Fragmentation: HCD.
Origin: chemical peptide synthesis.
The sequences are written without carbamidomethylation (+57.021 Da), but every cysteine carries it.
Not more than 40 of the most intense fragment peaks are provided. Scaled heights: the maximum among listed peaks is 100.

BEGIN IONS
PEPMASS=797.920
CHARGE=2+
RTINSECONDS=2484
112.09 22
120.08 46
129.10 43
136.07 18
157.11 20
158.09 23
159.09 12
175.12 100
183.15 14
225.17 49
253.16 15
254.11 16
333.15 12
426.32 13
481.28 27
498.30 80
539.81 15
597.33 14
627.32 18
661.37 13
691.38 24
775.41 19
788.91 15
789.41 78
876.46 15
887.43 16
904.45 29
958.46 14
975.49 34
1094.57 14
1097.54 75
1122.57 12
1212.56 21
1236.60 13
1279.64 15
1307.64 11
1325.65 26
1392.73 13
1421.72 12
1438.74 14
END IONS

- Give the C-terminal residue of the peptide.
  R = arginine.

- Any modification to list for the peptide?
  The answer is no.

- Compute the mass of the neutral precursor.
  1593.825 Da; that is (m/z − 1.00728) times 2.

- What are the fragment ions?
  {"112.09": "R-NH3 immonium", "120.08": "F immonium", "136.07": "Y immonium", "157.11": "y(1)-H2O", "158.09": "y(1)-NH3", "175.12": "y(1)", "253.16": "b(2)-NH3", "333.15": "internal AFN", "481.28": "b(4)-NH3", "498.30": "b(4)", "661.37": "b(5)", "691.38": "y(6)", "775.41": "b(6)", "788.91": "prec-H2O 2+", "789.41": "prec-NH3 2+", "876.46": "a(7)", "887.43": "b(7)-NH3", "904.45": "b(7)", "958.46": "b(8)-NH3", "975.49": "b(8)", "1094.57": "a(9)", "1097.54": "y(9)", "1122.57": "b(9)", "1212.56": "y(10)", "1236.60": "b(10)", "1279.64": "a(11)", "1307.64": "b(11)", "1325.65": "y(11)", "1438.74": "y(12)"}

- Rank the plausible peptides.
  {"RILDYNEAFNALR": 0.99}

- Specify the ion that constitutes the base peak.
  It is y(1) at m/z 175.12: the last residue (R), charge 1+.